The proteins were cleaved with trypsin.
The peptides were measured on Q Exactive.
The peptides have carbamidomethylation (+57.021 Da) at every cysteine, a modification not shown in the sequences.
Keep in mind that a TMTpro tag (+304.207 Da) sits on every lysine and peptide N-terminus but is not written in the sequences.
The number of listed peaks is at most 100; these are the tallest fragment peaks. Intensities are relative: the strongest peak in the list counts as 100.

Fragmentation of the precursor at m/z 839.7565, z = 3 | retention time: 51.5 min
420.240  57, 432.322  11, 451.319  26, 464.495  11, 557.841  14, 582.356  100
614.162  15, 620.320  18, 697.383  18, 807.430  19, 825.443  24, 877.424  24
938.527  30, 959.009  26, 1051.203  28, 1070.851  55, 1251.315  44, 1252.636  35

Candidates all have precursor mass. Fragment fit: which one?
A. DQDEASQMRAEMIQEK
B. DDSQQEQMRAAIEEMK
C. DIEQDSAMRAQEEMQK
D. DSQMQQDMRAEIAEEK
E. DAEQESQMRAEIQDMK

Candidate E: DAEQESQMRAEIQDMK. Ion types: b and y; matched: 2 for A, 3 for B, 2 for C, 2 for D and 8 for E.

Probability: 99%
Peaks accounted for:
451.319 y1
582.356 y2
697.383 y3
825.443 y4
938.527 y5
420.240 b1
620.320 b3
877.424 b5
807.430 y4-H2O